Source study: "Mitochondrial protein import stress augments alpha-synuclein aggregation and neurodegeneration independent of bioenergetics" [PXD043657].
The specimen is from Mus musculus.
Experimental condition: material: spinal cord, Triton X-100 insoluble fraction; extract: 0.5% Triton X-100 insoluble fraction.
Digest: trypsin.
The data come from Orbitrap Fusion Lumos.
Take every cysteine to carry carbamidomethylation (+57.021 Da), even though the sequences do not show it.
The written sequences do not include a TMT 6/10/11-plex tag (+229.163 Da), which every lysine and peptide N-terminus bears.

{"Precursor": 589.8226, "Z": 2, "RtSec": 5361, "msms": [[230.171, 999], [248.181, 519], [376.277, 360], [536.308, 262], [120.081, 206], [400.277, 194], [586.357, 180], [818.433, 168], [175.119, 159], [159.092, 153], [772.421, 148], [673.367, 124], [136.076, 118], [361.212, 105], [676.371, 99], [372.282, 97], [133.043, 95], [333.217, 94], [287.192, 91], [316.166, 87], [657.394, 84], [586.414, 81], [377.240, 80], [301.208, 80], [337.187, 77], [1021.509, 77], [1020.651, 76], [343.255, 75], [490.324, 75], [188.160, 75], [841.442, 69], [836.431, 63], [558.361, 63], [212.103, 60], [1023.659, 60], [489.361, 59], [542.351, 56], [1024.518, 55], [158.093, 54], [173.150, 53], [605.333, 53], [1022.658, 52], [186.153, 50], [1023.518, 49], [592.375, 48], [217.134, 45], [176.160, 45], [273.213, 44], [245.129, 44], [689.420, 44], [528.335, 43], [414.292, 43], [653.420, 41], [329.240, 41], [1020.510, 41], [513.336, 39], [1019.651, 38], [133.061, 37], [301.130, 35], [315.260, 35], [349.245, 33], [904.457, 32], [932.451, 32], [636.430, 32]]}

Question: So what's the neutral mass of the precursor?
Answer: Computed: 1177.631 Da. Method: (m/z − 1.00728) × 2.

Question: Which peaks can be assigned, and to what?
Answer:
- y1, 175.119
- y7, 818.433
- b1, 361.212
- b3, 605.333
- b4, 676.371
- y1-NH3, 158.093
- a1, 333.217
- imm(F), 120.081
- imm(W), 159.092
- whole tag, 230.171

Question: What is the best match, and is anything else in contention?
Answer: MPFAWAAR (prob. 0.95)

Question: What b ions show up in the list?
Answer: b1, b3 and b4.

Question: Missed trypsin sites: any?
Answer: None.

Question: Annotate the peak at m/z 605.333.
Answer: What appears at m/z 605.333 is b3, namely the first 3 residues (MPF), charge 1+.

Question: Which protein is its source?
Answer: Dedicator of cytokinesis protein 9 (Dock9, Q8BIK4), residues 532 to 539 (not unique: other genes encoding it, 2).